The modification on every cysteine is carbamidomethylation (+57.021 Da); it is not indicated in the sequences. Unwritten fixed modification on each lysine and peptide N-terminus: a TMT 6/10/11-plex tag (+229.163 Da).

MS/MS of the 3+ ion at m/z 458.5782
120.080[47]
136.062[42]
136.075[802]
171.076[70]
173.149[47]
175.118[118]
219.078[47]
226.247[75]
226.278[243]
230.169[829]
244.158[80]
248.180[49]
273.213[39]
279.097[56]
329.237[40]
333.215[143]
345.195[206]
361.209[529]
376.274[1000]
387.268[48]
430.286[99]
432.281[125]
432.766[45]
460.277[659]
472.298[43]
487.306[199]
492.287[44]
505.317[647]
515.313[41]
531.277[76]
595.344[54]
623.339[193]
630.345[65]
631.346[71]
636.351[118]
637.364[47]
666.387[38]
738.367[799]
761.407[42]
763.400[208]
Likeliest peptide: MVYDMEK
Match probability: 99%
PTMs: only the fixed ones; Theoretical neutral mass: 1372.7136 Da; Matched intensity: 77%; Bond coverage: 6 of 6; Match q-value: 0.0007; From protein: Nicastrin (NCSTN, Q92542); Location: 343-349; Organism: Homo sapiens; Neutral mass: 1372.713 Da
Annotated peaks:
| m/z | ion |
|---|---|
| 136.08 | immonium Y |
| 230.17 | whole tag |
| 244.16 | y2-H2O++ |
| 279.10 | internal YD |
| 333.22 | a1 |
| 361.21 | b1 |
| 376.27 | y1 |
| 432.28 | a2 |
| 460.28 | b2 |
| 487.31 | y2-H2O |
| 505.32 | y2 |
| 595.34 | a3 |
| 623.34 | b3 |
| 636.35 | y3 |
| 738.37 | b4 |

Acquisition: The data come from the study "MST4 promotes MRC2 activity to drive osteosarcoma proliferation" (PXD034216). Biological source: Homo sapiens. Experimental condition: strain: SaOS-2; material: osteosarcoma cells; tmt mix: MST4 overexpression and empty vector control, three replicates each. The protease used was trypsin. MS2 spectra: HCD, acquired on Orbitrap Fusion.